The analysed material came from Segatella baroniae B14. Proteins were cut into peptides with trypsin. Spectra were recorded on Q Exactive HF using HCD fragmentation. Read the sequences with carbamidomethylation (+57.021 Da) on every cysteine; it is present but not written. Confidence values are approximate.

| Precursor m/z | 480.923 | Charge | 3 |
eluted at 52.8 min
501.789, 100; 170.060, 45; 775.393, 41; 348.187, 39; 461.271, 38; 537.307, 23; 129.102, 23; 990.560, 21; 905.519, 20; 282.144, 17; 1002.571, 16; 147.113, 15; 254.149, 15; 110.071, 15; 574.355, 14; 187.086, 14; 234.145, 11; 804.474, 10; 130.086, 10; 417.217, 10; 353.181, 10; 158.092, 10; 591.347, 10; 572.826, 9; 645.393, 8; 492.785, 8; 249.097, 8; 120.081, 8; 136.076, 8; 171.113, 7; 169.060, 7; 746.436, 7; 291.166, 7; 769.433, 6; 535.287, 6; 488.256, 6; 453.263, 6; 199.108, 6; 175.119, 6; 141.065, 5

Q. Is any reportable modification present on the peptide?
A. Nope.

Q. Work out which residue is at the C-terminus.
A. Lysine [K].

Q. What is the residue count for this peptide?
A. The peptide has 14 residues.

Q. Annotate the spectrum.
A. 348.187 y4, 461.271 y5, 129.102 y1-H2O, 990.560 y10, 147.113 y1, 110.071 H immonium, 574.355 y6, 234.145 y2, 130.086 y1-NH3, 158.092 a2, 645.393 y7, 120.081 F immonium, 169.060 b2-NH3, 746.436 y8, 291.166 y3

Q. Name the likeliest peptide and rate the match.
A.
- NAQHPFTAIIGGSK (prob. 0.99)